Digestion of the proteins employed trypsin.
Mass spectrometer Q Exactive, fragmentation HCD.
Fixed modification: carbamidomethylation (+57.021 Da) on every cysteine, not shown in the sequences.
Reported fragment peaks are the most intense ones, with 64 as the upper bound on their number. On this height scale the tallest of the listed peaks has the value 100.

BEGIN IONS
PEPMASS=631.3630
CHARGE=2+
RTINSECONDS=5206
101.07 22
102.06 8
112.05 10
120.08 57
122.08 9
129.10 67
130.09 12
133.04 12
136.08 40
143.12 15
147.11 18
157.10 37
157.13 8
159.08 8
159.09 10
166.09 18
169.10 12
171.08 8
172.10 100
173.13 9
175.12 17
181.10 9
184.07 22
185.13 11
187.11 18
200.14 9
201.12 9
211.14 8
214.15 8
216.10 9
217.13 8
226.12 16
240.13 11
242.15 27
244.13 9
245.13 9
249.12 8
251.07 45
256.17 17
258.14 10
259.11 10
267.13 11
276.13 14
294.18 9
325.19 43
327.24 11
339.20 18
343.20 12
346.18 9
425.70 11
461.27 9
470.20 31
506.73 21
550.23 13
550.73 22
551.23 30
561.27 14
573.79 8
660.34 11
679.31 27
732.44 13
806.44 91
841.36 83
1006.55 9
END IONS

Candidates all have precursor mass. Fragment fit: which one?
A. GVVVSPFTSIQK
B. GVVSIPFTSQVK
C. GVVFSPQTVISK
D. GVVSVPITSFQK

B = GVVSIPFTSQVK.

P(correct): 0.99
Fragment matches: 101.07 is imm Q, 120.08 is imm F, 129.10 is a2, 130.09 is y1-NH3, 147.11 is y1, 157.10 is b2, 256.17 is b3, 325.19 is b4-H2O, 343.20 is b4, 346.18 is internal PFT, 461.27 is y4, 561.27 is internal PFTSQ, 806.44 is y7, 1006.55 is y9